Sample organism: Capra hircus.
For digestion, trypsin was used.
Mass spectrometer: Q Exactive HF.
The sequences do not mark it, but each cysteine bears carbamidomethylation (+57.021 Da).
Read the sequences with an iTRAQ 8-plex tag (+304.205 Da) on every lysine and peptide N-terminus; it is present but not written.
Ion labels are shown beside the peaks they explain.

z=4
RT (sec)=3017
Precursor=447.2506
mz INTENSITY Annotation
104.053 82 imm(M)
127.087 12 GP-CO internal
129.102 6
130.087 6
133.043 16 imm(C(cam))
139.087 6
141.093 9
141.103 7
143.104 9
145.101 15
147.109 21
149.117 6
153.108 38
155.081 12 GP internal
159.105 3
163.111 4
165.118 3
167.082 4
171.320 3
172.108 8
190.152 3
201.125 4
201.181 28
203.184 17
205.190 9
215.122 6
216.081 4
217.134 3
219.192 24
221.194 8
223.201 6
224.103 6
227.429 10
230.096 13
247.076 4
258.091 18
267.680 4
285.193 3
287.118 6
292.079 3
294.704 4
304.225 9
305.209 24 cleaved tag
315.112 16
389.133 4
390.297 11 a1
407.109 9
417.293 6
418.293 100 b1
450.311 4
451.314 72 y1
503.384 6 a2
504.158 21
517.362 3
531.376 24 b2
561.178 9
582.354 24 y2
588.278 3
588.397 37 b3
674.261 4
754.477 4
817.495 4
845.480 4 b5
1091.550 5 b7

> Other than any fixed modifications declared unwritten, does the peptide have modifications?
Negative.

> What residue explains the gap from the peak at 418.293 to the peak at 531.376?
The gap comes to 113.083. The residue that fits is leucine or isoleucine (L/I), residue mass 113.084.

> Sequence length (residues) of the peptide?
Length: 10 residues.

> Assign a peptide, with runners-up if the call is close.
  LLGPCMDIMK [high, 99%]

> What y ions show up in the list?
y1 and y2.

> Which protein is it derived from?
cAMP-dependent protein kinase type II-alpha regulatory subunit (PRKAR2A, A0A452FSH7), residues 367 to 376; it is shared, with other genes numbering 2.

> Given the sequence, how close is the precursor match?
Compared with the calculated m/z (447.2526), the error amounts to -4.4 ppm.